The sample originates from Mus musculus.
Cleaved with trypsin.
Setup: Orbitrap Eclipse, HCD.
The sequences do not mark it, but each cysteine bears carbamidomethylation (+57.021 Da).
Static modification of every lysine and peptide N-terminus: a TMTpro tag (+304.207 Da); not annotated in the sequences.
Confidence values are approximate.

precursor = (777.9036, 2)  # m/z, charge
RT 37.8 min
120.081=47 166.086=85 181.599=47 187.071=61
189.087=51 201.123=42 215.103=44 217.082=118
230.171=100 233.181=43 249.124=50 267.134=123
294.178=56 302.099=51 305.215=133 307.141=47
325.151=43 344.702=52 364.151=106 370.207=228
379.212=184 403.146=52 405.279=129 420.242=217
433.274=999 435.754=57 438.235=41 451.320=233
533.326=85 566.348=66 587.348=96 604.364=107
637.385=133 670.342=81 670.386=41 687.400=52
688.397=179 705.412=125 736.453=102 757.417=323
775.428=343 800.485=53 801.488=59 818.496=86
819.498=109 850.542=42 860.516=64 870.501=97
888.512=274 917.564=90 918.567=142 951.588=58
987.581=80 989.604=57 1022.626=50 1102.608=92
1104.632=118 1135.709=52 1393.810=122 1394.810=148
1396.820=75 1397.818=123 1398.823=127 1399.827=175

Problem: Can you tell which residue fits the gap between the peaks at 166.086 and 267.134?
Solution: Difference 101.048, in line with threonine (T) (residue mass 101.048).

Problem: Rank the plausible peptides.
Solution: QPGTSLVDADTF
Confidence in the match: firm, 99%

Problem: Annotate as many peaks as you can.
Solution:
m/z 433.274: b1
m/z 775.428: b5
m/z 757.417: b5-18
m/z 888.512: b6
m/z 688.397: b4
m/z 305.215: whole tag
m/z 405.279: a1
m/z 267.134: y2
m/z 217.082: int(DT)
m/z 364.151: y3-18
m/z 870.501: b6-18
m/z 587.348: b3
m/z 1102.608: b8
m/z 166.086: y1
m/z 987.581: b7
m/z 860.516: a6
m/z 187.071: int(DA)
m/z 403.146: int(DADT)
m/z 189.087: int(TS)
m/z 302.099: int(DAD)
m/z 249.124: y2-18
m/z 120.081: imm. F
m/z 215.103: int(VD)
m/z 201.123: int(SL)
m/z 670.386: b4-18

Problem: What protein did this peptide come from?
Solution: Emerin (Emd, O08579), residues 120 to 131.

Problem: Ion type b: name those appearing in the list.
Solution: b1, b3, b4, b5, b6, b7 and b8.

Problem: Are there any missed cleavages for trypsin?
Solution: The peptide contains none.